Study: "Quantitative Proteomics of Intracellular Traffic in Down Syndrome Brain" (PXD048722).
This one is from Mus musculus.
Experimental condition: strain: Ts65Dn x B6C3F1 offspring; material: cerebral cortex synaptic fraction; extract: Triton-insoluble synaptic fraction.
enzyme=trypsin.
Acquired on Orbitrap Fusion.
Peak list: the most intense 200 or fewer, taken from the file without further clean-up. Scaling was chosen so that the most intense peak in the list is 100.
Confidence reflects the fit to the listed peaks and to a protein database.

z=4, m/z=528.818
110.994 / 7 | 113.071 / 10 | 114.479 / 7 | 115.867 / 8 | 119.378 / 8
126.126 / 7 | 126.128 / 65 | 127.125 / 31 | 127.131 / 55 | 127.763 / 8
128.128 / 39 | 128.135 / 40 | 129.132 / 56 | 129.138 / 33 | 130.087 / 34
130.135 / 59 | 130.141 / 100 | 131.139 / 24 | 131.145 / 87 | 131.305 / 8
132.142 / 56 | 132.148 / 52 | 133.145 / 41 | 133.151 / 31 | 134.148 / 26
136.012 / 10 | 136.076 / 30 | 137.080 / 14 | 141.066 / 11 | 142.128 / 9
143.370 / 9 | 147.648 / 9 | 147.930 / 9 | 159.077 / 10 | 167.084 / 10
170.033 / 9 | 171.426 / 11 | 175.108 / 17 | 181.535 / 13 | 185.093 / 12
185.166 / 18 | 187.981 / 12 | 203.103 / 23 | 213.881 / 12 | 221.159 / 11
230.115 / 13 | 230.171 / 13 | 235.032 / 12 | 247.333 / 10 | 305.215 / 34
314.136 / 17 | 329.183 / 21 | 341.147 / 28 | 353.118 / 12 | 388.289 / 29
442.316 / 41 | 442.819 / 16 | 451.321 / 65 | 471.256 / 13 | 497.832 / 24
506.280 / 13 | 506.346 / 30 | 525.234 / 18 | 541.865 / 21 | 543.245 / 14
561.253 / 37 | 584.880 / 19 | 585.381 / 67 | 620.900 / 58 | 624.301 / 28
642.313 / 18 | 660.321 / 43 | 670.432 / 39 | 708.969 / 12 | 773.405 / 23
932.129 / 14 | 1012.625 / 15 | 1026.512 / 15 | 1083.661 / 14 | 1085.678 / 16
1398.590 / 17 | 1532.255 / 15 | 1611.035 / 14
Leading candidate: TTETQVLVASAQK[TMTpro]K[TMTpro] (99%)
Molecular formula: C80[13C]14H164N20[15N]4O29; Monoisotopic mass: 2111.2447 Da; Intensity explained: 71%; Cleavages seen: 10 of 13; Source protein: Histidine--tRNA ligase, cytoplasmic (Hars1, Q61035); Protein positions: 406-419; Taxon: Mus musculus; Residues the ladder does not order: E3-Q5
Fragment annotation:
| m/z | ion |
|---|---|
| 451.321 | y1 |
| 442.316 | y2++ |
| 506.346 | y3++ |
| 541.865 | y4++ |
| 585.381 | y5++ |
| 620.900 | y6++ |
| 670.432 | y7++ |
| 203.103 | b2 |
| 561.253 | b5 |
| 660.321 | b6 |
| 773.405 | b7 |
| 497.832 | y3-NH3++ |
| 185.093 | b2-H2O |
| 314.136 | b3-H2O |
| 543.245 | b5-H2O |
| 642.313 | b6-H2O |
| 175.108 | a2 |
| 141.066 | AS-H2O internal |
| 159.077 | AS internal |
| 230.115 | TQ internal |
| 329.183 | TQV internal |
| 305.215 | tag ion |
| 126.126 | reporter |
| 126.128 | reporter |
| 127.125 | reporter |
| 127.131 | reporter |
| 128.128 | reporter |
| 128.135 | reporter |
| 129.132 | reporter |
| 129.138 | reporter |
| 130.135 | reporter |
| 130.141 | reporter |
| 131.139 | reporter |
| 131.145 | reporter |
| 132.142 | reporter |
| 132.148 | reporter |
| 133.145 | reporter |
| 133.151 | reporter |
| 134.148 | reporter |
| 442.819 | y2++ isotope |